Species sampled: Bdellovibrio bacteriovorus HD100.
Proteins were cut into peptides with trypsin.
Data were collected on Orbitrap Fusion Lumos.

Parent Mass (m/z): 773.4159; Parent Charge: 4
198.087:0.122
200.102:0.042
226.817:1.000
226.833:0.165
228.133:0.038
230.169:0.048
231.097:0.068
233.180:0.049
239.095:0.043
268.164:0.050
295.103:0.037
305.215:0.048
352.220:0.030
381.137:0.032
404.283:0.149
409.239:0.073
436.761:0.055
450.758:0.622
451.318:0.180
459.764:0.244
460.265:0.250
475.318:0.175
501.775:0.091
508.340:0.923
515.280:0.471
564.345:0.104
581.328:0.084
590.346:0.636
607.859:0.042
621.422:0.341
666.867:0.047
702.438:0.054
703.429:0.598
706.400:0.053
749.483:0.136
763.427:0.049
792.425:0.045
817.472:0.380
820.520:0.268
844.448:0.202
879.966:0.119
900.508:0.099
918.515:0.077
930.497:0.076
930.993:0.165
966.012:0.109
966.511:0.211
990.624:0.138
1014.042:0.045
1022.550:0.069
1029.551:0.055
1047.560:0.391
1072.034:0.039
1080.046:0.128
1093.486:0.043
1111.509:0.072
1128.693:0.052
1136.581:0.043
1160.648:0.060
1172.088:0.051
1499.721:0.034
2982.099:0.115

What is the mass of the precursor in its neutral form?
Computed: 3089.634 Da. Method: (m/z − 1.00728) × 4.

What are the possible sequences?
[+304.2071]-VADLNTEIATASEEQSHGIAQIGK[+304.2071]
Est. probability: 99%
Also possible: -

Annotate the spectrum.
200.102: int. AQ | 228.133: int. LN | 231.097: int. TE | 305.215: tag ion | 404.283: b1 | 451.318: y1 | 475.318: b2 | 508.340: y2 | 564.345: y8^2 | 590.346: b3 | 607.859: y9^2 | 621.422: y3 | 703.429: b4 | 749.483: y4 | 792.425: y12-NH3^2 | 817.472: b5 | 820.520: y5 | 844.448: y13^2 | 879.966: y14^2 | 900.508: b6-H2O | 918.515: b6 | 930.497: y15^2 | 930.993: y15^2 isotope | 966.012: y16^2 | 966.511: y16^2 isotope | 990.624: y7 | 1014.042: y17-NH3^2 | 1022.550: y17^2 | 1029.551: b7-H2O | 1047.560: b7 | 1160.648: b8

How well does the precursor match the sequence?
The calculated m/z comes out at 773.4195, for an error of -4.7 ppm.

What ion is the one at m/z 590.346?
The peak at m/z 590.346 comes from b3, that is, the first 3 residues (VAD), charge 1+.